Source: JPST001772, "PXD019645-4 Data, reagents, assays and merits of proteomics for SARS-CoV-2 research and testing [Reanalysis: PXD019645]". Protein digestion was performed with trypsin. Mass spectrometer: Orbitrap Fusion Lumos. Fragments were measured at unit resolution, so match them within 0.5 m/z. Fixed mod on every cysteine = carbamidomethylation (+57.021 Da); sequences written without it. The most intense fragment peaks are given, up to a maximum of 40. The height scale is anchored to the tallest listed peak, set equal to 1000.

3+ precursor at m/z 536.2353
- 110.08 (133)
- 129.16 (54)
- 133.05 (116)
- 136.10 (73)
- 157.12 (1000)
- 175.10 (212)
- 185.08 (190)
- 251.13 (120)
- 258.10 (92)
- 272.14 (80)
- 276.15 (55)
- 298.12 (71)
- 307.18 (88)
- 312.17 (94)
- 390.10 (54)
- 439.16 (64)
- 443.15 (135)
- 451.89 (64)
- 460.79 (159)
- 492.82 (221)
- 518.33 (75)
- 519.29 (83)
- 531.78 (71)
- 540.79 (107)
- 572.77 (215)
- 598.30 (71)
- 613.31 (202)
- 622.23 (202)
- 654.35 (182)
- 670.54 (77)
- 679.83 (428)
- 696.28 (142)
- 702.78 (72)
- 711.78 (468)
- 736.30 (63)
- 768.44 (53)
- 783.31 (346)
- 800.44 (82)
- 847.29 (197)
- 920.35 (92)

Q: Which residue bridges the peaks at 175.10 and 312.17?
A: For a gap of 137.07, the match is histidine (H), with residue mass 137.06.

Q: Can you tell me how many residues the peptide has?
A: Number of residues: 13.

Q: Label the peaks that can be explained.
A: a2 or y1-H2O at 157.12 | y11++ at 711.78 | y8++ at 492.82 | y9++ at 572.77 | y1 at 175.10 | y5 at 613.31 | b7 or y7 at 847.29 | b2 at 185.08 | y10++ at 654.35 | y3 at 443.15 | immonium H at 110.08 | y2 at 312.17 | y5++ at 307.18 | a3 at 272.14 | immonium Y at 136.10 | y11-H2O++ at 702.78 | y12++ at 768.44

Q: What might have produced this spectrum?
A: ALDYCHSM[Oxidation]GIMHR, very high

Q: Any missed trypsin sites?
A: Zero missed sites.